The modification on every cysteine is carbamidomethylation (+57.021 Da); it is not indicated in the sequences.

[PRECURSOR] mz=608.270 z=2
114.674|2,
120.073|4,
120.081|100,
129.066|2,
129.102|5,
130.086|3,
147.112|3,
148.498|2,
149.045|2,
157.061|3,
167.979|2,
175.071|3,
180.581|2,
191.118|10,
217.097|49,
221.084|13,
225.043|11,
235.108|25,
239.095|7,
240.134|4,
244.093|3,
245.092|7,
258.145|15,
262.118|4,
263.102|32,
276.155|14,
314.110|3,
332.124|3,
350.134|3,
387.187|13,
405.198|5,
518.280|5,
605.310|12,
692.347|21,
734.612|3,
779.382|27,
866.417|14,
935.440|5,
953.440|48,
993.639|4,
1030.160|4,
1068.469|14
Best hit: FN[Deamidated]SSSSSLEEK - 99%
Theoretical neutral mass: 1214.5303 Da
Matched intensity: 74%
Bonds covered: 10 of 10
Protein match: Nucleotide exchange factor SIL1 (SIL1, Q9H173)
Measured neutral mass: 1214.525 Da
Peaks accounted for:
120.08: imm. F
129.10: y1-H2O
130.09: y1-NH3
147.11: y1
157.06: internal SS-H2O
175.07: internal SS
235.11: a2
245.09: b2-H2O
258.15: y2-H2O
263.10: b2
276.16: y2
332.12: b3-H2O
350.13: b3
387.19: y3-H2O
405.20: y3
518.28: y4
605.31: y5
692.35: y6
779.38: y7
866.42: y8
935.44: y9-H2O
953.44: y9
1068.47: y10

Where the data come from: The sample was sourced from Homo sapiens. Enzyme: trypsin. Fragmentation was done with HCD.